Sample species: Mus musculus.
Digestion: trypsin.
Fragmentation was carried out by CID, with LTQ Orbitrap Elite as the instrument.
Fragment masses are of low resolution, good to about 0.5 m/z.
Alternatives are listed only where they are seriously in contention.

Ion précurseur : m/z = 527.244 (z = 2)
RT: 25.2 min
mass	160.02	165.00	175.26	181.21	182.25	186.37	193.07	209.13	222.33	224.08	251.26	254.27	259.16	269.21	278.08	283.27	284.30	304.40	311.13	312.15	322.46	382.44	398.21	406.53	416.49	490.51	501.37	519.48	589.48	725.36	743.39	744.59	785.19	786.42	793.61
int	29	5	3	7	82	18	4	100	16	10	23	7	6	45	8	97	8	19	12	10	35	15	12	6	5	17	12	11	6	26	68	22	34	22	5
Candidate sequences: {"YFSHIHSY": "very high, 99%"}
Modifications: none
Calculated monoisotopic mass: 1052.4716 Da
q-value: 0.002
Taxon: Mus musculus
Cleavage: one end was not made by the enzyme
Peak identities:
182.25  y1
251.26  y2-H2O or y4-H2O^2
269.21  y2
283.27  a2
311.13  b2
398.21  b3
501.37  y4-H2O
519.48  y4
725.36  y6-H2O
743.39  y6
785.19  b6